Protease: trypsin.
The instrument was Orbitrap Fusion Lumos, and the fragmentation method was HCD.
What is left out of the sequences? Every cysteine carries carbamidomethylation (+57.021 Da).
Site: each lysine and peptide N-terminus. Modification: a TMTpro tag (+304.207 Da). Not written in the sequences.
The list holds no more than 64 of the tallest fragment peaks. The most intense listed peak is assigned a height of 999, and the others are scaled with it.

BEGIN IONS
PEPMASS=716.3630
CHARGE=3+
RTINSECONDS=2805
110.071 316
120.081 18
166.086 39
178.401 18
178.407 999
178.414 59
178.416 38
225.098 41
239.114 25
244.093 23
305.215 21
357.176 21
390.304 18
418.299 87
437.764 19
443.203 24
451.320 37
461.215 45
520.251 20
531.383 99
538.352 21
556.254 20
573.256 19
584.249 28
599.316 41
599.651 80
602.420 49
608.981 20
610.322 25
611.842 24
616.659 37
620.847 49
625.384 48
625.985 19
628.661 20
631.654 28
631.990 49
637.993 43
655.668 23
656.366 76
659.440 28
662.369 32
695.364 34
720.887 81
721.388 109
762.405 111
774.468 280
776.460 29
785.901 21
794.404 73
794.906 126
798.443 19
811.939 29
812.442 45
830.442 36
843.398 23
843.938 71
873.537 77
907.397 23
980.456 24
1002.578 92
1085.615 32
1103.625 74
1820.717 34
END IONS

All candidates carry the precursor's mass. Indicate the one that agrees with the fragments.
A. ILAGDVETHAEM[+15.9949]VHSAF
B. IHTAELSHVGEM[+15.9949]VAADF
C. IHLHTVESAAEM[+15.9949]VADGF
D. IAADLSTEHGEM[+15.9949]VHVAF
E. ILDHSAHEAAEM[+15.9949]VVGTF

The answer is ILAGDVETHAEM[+15.9949]VHSAF, option A.

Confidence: 99%
Labelled peaks:
imm(H) 110.071
imm(F) 120.081
y1 166.086
internal-HS 225.098
internal-TH 239.114
internal-AGD 244.093
cleaved tag 305.215
internal-LAGD 357.176
a1 390.304
b1 418.299
y4-H2O 443.203
y4 461.215
b2 531.383
y10 2+ 573.256
b3 602.420
b9-H2O 2+ 611.842
b9 2+ 620.847
b10 2+ 656.366
b4 659.440
b11 2+ 720.887
b11 2+ M+1 721.388
b5 774.468
b12 2+ 794.404
b12 2+ M+1 794.906
y8-CH4SO 843.398
b13 2+ 843.938
b6 873.537
y8 907.397
y9-CH4SO 980.456
b7 1002.578
b8-H2O 1085.615
b8 1103.625